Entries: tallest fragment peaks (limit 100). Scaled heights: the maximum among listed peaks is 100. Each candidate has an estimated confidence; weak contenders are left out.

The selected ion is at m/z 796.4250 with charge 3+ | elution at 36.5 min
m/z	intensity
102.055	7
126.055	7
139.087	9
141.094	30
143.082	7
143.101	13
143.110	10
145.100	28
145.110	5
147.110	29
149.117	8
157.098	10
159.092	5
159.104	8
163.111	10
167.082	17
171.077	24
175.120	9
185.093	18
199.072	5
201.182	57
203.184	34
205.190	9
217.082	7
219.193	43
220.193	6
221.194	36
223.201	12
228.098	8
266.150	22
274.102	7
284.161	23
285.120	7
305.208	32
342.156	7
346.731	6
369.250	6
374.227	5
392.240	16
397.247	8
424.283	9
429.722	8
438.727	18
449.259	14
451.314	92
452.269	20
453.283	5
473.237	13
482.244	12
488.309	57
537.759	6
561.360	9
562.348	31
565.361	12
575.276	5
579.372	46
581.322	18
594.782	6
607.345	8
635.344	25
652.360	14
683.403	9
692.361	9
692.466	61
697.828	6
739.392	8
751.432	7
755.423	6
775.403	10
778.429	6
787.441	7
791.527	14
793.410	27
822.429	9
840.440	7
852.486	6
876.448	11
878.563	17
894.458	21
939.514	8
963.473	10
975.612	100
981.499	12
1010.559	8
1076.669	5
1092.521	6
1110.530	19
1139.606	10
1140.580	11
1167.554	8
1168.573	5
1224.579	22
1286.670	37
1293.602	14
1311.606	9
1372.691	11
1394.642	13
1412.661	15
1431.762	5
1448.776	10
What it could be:
1. (+304.21)-SGWGTTSEGGSTPSVLQK(+304.21), probability 0.99
Modified residues: an iTRAQ 8-plex tag on the N-terminus and an iTRAQ 8-plex tag on K18
Backbone bonds with an ion: 17 of 17
Measured neutral mass: 2386.253 Da
Residues whose order the peaks leave open: none
Fragment ions: 102.055 -> E immonium, 157.098 -> internal PS-CO, 159.092 -> W immonium, 167.082 -> internal PS-H2O, 185.093 -> internal PS, 199.072 -> internal SE-H2O, 217.082 -> internal SE, 266.150 -> internal PSV-H2O, 274.102 -> internal SEG, 284.161 -> internal PSV, 346.731 -> y3++, 392.240 -> b1+, 449.259 -> b2+, 451.314 -> y1+, 488.309 -> y6++, 561.360 -> y2-H2O+, 562.348 -> y2-NH3+, 579.372 -> y2+, 607.345 -> a3+, 635.344 -> b3+, 692.361 -> b4+, 692.466 -> y3+, 775.403 -> b5-H2O+, 791.527 -> y4+, 793.410 -> b5+, 876.448 -> b6-H2O+, 878.563 -> y5+, 894.458 -> b6+, 963.473 -> b7-H2O+, 975.612 -> y6+, 981.499 -> b7+, 1076.669 -> y7+, 1092.521 -> b8-H2O+, 1110.530 -> b8+, 1167.554 -> b9+, 1224.579 -> b10+, 1293.602 -> b11-H2O+, 1311.606 -> b11+, 1394.642 -> b12-H2O+, 1412.661 -> b12+

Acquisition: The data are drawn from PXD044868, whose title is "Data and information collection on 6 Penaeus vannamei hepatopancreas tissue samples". The sample originates from Penaeus vannamei. Sample details: material: hepatopancreas; treatment: white spot syndrome virus infection; time: 12 h post infection. The proteins underwent trypsin digestion. Data acquired on Q Exactive HF.